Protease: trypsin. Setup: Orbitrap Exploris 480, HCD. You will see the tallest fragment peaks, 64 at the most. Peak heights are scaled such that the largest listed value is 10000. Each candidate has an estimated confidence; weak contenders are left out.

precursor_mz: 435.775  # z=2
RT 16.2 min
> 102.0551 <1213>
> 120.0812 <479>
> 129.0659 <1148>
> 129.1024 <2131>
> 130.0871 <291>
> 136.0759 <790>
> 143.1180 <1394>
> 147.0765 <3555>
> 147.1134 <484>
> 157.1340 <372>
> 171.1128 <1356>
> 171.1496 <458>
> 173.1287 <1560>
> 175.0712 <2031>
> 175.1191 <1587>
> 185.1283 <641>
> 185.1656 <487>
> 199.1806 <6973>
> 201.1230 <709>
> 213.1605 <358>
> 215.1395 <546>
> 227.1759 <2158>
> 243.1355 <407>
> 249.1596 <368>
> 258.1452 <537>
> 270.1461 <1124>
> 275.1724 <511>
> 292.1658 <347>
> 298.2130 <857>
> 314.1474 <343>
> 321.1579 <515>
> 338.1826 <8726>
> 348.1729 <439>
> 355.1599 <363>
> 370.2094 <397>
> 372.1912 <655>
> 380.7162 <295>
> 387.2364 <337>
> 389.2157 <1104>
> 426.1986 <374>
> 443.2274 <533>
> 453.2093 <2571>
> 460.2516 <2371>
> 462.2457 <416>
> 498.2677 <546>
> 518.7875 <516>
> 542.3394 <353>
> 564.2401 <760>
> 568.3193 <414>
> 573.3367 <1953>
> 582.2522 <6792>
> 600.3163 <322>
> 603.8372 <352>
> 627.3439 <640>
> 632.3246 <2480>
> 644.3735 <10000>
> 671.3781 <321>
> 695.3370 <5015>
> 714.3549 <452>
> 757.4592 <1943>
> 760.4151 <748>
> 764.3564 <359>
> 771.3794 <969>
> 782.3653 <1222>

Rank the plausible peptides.
IIAIANQK (99%)

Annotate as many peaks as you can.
{"147.1134": "y(1)", "275.1724": "y(2)", "389.2157": "y(3)", "460.2516": "y(4)", "573.3367": "y(5)", "644.3735": "y(6)", "757.4592": "y(7)", "227.1759": "b(2)", "298.2130": "b(3)", "129.1024": "y(1)-H2O", "130.0871": "y(1)-NH3", "258.1452": "y(2)-NH3", "372.1912": "y(3)-NH3", "443.2274": "y(4)-NH3", "627.3439": "y(6)-NH3", "199.1806": "a(2)", "314.1474": "ANQ internal", "370.2094": "AIAN internal"}
Apparently also in the isolation window: SSLEDYR [z=2] - b(2) 175.0712, y(1) 175.1191, y(2) 338.1826, y(3) 453.2093, y(4) 582.2522, y(5) 695.3370, y(6) 782.3653